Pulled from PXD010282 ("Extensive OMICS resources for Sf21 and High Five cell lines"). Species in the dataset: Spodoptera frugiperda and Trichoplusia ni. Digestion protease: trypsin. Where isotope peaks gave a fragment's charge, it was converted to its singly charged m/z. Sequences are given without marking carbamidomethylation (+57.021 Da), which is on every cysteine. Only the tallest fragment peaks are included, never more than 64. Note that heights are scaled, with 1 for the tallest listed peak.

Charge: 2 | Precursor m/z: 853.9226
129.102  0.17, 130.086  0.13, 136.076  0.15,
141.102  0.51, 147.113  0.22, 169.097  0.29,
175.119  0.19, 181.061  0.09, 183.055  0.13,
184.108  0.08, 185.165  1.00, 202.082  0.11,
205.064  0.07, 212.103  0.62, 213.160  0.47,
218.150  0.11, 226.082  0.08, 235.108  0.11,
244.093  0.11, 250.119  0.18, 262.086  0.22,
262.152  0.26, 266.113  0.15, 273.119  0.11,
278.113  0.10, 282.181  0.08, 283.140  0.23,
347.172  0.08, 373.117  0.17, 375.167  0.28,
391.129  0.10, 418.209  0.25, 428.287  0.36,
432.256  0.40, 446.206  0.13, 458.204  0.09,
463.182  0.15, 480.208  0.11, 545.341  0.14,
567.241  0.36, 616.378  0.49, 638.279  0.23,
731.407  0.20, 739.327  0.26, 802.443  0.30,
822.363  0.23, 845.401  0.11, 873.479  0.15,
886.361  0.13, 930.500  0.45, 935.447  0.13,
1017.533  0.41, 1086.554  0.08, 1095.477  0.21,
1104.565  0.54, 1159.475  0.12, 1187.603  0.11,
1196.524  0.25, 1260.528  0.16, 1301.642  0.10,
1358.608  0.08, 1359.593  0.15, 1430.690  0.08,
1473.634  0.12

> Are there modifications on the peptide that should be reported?
Yes, namely oxidation on M5.

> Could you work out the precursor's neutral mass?
A neutral mass of 1705.831 Da follows from (m/z − 1.00728) × 2.

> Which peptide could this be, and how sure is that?
LVENM[+15.9949]SSGAADALGLSR
Conf.: near certain, 99%
Also possible: -

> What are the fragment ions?
185.17 -> a2 | 1104.57 -> y12 | 616.38 -> y6 | 213.16 -> b2 | 930.50 -> y10 | 1017.53 -> y11 | 432.26 -> y4 | 802.44 -> y8 | 739.33 -> y15-NH3++ | 262.15 -> y2 | 731.41 -> y7 | 175.12 -> y1 | 373.12 -> internal-ENM[+15.9949]-H2O | 873.48 -> y9 | 545.34 -> y5 | 1187.60 -> y13-CH4SO | 1301.64 -> y14-CH4SO | 391.13 -> internal-ENM[+15.9949] | 1430.69 -> y15-CH4SO | 1086.55 -> y12-H2O

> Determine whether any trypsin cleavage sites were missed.
No, none.

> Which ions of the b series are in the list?
b2.

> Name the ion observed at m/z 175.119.
The ion at m/z 175.119 is y1, corresponding to the last residue (R), charge 1+.